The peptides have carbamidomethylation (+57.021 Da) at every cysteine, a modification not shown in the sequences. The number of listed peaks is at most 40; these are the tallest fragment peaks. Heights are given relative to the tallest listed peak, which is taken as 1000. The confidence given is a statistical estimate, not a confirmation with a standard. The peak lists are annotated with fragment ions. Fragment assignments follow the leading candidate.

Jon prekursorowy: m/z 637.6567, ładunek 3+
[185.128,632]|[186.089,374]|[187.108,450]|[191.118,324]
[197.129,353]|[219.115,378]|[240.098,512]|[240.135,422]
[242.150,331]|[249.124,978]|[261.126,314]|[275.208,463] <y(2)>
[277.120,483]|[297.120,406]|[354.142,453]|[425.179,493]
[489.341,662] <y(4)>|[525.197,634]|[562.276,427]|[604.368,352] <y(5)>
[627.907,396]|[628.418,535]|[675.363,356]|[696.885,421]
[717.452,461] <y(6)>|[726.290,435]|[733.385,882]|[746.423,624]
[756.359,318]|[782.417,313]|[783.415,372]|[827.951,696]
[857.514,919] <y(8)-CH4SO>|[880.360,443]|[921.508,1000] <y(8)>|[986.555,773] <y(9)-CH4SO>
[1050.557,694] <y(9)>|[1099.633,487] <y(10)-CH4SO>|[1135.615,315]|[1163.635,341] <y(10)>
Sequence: SAFEQNALEGM(+15.99)LDTLKK - 0.90
Molecular formula: C82H135N21O29S
Calculated mass: 1909.9455 Da
Bonds covered: 7 of 16
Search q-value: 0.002
Termini: one end was not made by the enzyme
Stretches of unproven order: S1-A7, G10-M11, T14-L15

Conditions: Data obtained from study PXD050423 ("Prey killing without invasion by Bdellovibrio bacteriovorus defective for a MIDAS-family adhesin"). Sample conditions: organism: Escherichia coli prey with Bdellovibrio bacteriovorus predator; strain: B. bacteriovorus HD100 Δbd0875 on E. coli S17-1; material: empty bdelloplasts enriched by Percoll gradient; genotype: predator deletion of bd0875 (MIDAS adhesin). Protease for the digest: trypsin. Data were collected with HCD fragmentation on Q Exactive.